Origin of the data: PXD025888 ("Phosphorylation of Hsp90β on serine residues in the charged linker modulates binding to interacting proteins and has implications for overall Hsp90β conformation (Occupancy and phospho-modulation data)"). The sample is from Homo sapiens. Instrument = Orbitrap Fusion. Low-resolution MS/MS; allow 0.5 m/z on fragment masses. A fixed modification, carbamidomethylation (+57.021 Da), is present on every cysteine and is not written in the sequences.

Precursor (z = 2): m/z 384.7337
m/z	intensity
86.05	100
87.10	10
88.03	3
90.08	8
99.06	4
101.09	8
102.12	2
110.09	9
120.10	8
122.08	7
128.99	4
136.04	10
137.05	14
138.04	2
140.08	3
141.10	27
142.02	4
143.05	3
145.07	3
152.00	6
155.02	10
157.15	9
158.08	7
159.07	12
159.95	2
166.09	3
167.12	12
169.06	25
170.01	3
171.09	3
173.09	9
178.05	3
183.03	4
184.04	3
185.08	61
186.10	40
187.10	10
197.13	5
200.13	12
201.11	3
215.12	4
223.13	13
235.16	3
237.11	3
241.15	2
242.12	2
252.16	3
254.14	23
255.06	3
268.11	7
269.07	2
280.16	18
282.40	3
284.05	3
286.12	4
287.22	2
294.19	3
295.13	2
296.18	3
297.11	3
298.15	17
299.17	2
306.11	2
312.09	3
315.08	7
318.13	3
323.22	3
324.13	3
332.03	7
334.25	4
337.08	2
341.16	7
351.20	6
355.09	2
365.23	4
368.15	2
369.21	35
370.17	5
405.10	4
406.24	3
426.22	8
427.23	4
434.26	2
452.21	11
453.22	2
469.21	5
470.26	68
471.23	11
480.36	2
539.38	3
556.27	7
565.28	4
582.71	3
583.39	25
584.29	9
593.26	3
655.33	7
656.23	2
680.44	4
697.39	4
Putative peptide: ANITAIR[Label:13C(6)15N(4)] - confident
Modifications: a heavy SILAC label on R7; Chemical formula: C26[13C]6H59N7[15N]4O10; Calculated monoisotopic mass: 767.4529 Da; Mass error: -0.1 ppm; Explained intensity: 45%; Precursor neutral mass: 767.453 Da
Identified fragments: 185.08 -> y1 +R[Label:13C(6)15N(4)], 298.15 -> y2 +I, 369.21 -> y3 +A, 470.26 -> y4 +T, 583.39 -> y5 +I, 697.39 -> y6 +N, 471.23 -> b5, 167.12 -> y1-H2O, 280.16 -> y2-H2O, 351.20 -> y3-H2O, 452.21 -> y4-H2O, 169.06 -> b2-NH3, 86.05 -> immonium L/I, 370.17 -> y3 isotope